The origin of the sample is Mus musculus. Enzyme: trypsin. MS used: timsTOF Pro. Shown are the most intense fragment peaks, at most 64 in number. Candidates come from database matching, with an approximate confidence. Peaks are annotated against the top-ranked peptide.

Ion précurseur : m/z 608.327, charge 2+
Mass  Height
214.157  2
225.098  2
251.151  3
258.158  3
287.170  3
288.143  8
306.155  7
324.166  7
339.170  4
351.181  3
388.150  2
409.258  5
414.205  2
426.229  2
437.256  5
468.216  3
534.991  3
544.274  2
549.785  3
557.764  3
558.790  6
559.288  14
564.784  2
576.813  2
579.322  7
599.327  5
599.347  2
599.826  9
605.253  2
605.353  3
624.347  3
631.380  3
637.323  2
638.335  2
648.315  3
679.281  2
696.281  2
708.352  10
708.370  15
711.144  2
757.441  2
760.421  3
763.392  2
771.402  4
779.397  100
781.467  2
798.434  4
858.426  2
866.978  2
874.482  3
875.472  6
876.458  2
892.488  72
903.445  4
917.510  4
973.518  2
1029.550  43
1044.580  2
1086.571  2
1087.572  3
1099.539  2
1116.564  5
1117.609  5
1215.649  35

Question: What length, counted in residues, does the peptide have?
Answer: Number of residues: 10.

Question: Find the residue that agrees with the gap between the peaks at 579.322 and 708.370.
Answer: That is a gap of 129.048, so it matches glutamate (E) (residue mass 129.043).

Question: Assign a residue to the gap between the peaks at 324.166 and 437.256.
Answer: The residue matching the gap of 113.090 is leucine or isoleucine (L/I), residue mass 113.084.

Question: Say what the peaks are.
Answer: 579.32 y4+; 708.37 y5+ +E; 779.40 y6+ +A; 892.49 y7+ +L; 1029.55 y8+ +H; 1116.56 y9+ +S; 558.79 y9++; 324.17 b3+ +VSH; 437.26 b4+ +L; 637.32 b6+ +AE; 874.48 y7-H2O+; 875.47 y7-NH3+; 1099.54 y9-NH3+; 549.79 y9-H2O++; 306.16 b3-H2O+; 599.33 p-H2O++; 599.83 p-NH3++; 1215.65 p+; 225.10 SH internal; 251.15 HL internal

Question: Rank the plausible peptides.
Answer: VSHLAEEFKR
Probability correct: 99%
Other candidates: none

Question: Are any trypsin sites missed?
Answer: Missed after K9; count 1.

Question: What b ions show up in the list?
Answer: b3, b4 and b6.